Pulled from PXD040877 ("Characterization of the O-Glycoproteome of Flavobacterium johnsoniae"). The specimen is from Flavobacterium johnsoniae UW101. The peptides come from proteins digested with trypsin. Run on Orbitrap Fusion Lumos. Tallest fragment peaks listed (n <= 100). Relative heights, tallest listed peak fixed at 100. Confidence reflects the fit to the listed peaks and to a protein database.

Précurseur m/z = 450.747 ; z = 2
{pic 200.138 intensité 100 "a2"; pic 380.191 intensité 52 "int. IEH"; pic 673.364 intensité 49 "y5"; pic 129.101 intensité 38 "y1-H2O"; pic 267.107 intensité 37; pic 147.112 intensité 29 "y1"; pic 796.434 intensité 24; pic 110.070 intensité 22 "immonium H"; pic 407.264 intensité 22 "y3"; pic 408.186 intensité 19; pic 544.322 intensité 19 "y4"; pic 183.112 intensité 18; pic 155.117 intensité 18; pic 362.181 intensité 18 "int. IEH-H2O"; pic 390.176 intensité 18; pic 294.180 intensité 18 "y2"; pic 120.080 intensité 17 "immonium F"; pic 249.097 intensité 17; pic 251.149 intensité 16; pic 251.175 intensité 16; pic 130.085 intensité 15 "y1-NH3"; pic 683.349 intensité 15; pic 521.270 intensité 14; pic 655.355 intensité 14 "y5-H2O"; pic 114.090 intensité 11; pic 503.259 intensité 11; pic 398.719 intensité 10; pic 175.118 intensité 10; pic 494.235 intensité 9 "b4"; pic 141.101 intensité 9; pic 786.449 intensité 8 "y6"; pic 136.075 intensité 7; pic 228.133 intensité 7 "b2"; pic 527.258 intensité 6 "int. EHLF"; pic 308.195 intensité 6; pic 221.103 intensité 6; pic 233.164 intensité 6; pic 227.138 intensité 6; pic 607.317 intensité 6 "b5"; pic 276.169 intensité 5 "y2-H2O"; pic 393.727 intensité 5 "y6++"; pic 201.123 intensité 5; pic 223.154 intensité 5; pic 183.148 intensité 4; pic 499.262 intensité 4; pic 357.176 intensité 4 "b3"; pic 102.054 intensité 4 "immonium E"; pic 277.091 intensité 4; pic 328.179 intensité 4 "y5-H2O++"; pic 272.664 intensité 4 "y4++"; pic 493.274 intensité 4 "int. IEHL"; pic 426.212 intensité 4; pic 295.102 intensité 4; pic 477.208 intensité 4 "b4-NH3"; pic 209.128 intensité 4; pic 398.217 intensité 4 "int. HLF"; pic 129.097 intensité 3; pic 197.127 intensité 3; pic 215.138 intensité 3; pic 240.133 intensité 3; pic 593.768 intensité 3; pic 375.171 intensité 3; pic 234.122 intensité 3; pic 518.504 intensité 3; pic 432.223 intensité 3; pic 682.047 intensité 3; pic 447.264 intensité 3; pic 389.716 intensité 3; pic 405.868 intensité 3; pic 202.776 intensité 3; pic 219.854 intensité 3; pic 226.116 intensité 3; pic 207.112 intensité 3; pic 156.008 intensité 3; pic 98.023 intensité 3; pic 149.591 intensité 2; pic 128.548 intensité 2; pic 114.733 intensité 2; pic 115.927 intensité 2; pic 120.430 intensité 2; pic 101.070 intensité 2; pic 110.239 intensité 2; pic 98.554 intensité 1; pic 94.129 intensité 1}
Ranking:
1) NIEHLFK	almost certain
Theoretical neutral mass: 899.4865 Da | Backbone bonds with an ion: 6 of 6 | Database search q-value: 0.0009 | Protein: UDP-glucuronate decarboxylase (Fjoh_1037, A5FL45) | Neutral mass: 899.479 Da | Stretches of unproven order: none